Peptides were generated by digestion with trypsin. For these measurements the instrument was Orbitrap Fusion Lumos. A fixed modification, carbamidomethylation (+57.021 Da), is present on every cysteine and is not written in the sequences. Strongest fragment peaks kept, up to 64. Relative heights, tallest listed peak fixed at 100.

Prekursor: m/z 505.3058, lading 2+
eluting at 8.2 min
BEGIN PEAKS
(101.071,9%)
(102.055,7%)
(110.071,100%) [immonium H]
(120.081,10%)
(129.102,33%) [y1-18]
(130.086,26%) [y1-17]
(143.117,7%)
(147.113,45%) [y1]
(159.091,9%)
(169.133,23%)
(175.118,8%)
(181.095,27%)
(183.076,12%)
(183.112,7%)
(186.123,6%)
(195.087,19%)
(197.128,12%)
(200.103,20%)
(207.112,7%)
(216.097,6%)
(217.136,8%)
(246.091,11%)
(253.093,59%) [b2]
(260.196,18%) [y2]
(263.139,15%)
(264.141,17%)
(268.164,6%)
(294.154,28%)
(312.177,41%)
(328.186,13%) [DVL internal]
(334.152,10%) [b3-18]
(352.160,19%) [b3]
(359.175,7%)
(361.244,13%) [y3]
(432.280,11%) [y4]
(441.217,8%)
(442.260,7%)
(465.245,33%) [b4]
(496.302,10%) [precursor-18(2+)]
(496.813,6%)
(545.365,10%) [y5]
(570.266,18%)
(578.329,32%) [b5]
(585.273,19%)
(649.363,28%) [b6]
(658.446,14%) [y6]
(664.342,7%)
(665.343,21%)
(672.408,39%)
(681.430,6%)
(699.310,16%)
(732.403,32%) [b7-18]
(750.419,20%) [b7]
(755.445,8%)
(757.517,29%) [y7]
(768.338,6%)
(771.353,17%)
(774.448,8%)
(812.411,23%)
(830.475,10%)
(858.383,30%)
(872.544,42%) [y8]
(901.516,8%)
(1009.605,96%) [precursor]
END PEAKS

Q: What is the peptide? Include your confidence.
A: HDVLLATLK - 99%

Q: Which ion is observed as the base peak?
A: The peak at m/z 110.071 is assigned to immonium H, which represents the immonium ion of histidine.